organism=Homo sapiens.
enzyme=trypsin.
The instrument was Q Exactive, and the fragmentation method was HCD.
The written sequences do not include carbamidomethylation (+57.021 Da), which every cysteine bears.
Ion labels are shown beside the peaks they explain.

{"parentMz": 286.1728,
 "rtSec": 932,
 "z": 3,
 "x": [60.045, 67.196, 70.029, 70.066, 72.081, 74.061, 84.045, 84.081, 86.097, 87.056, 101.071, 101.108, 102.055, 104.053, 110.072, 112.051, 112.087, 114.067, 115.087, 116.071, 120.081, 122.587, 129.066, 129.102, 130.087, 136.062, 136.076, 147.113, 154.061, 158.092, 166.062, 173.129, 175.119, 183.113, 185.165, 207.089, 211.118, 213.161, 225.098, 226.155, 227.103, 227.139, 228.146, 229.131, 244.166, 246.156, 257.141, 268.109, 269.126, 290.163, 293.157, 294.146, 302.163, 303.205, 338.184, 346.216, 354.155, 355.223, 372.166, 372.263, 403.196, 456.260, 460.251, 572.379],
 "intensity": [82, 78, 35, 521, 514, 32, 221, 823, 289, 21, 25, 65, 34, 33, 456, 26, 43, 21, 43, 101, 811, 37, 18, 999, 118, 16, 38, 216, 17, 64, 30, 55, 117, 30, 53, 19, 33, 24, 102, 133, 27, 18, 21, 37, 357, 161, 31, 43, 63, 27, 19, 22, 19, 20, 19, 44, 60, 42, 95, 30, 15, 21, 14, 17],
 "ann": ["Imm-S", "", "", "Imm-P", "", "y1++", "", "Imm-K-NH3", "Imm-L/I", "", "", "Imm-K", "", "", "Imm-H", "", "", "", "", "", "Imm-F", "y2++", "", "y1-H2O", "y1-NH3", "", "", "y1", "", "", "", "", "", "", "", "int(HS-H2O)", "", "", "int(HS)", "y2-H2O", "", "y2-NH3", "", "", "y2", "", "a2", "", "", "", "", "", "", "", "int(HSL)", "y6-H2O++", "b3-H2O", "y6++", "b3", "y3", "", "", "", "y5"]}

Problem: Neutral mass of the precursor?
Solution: The calculation (m/z − 1.00728) × 3 returns 855.497 Da.

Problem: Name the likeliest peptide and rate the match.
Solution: {"FHSLKPK": 0.98}

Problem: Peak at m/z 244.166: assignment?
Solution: That's y2 at m/z 244.166, in other words the last 2 residues (PK), charge 1+.

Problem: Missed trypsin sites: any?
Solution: Zero.

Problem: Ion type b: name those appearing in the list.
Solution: b3.

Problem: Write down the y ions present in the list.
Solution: y1, y2, y3, y5 and y6.